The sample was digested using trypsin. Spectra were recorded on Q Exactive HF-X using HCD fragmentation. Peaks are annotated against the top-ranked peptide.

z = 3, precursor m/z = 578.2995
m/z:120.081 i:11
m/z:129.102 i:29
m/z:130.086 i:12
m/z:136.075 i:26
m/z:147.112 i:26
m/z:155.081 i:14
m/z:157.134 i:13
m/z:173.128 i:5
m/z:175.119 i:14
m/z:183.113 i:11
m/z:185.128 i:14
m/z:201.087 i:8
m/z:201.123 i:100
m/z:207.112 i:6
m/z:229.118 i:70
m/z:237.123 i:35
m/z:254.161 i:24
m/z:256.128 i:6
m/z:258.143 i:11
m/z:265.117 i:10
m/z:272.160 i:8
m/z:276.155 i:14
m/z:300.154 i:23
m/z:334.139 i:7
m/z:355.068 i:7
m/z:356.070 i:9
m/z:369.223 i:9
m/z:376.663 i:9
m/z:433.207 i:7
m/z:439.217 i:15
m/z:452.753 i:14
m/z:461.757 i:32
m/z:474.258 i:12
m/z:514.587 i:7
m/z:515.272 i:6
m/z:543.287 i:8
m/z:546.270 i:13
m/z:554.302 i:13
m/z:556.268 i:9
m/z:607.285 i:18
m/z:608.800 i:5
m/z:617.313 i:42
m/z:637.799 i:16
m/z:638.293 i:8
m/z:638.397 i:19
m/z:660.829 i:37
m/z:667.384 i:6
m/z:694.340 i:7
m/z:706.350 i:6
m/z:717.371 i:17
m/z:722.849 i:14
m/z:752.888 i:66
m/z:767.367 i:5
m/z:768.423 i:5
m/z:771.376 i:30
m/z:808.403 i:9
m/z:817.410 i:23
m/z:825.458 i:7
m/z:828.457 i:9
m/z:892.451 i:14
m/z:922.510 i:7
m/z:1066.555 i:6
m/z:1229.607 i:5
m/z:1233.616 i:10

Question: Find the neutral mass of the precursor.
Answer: First m/z − 1.00728, then × 3: 1731.877 Da.

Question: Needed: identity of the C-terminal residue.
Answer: Residue: lysine (K).

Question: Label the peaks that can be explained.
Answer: y1 = 147.11, y2 = 276.16, y3 = 439.22, y10 = 1233.62, y10^2 = 617.31, y11^2 = 660.83, y12^2 = 717.37, y13^2 = 752.89, y14^2 = 817.41, b2 = 229.12, b3 = 300.15, y1-H2O = 129.10, y1-NH3 = 130.09, y2-H2O = 258.14, y10-NH3^2 = 608.80, y14-H2O^2 = 808.40, a2 = 201.12, a3 = 272.16, internal PG = 155.08, internal AL-CO = 157.13, internal AL = 185.13, internal EA = 201.09, imm Y = 136.08

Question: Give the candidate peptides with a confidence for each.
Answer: VEALSPGDRQQIYEK (99%)
Likely also present: YAPGTLGQPPR (2+, m/z 578.81): y1 = 175.12, y3 = 369.22, y5 = 554.30, y6 = 667.38, y8 = 825.46, y9 = 922.51